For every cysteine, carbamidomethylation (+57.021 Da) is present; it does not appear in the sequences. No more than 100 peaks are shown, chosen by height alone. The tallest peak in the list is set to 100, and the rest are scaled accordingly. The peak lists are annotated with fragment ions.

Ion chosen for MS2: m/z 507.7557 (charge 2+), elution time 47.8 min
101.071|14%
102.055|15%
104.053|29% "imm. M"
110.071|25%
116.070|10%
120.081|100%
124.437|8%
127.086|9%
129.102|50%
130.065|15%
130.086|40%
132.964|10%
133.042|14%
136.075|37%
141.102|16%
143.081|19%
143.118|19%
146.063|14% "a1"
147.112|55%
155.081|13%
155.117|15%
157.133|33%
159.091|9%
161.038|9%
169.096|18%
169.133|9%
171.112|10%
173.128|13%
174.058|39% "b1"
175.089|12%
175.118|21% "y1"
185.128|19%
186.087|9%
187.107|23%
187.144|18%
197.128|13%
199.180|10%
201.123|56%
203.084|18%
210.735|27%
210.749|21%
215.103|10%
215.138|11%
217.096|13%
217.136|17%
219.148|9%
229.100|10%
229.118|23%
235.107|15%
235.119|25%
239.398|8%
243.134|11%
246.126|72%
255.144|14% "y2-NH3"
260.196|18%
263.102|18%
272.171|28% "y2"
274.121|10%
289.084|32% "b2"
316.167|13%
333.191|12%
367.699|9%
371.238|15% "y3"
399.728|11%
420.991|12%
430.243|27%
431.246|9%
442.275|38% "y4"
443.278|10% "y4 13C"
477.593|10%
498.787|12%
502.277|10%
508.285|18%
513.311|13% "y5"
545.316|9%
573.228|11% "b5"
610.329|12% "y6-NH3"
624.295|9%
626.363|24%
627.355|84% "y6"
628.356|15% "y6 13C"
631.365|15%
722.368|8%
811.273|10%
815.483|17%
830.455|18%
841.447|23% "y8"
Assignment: (+42.01)-MDVNAAVPR
Probability: 0.99
Elemental formula: C42H71N13O14S
Theoretical neutral mass: 1013.4964 Da
Precursor error: +0.4 ppm
Share of listed intensity explained: 23%
Backbone bonds with an ion: 8 of 8

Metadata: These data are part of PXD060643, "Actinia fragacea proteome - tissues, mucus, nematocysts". The biological material was derived from Actinia fragacea. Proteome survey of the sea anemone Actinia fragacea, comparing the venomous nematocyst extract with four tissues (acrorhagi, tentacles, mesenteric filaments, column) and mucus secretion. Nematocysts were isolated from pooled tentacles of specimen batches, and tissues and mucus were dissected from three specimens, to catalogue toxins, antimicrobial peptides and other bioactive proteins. Experimental condition: extract: SDT buffer protein extract, trypsin digest. Digestion: trypsin. MS used: Q Exactive HF.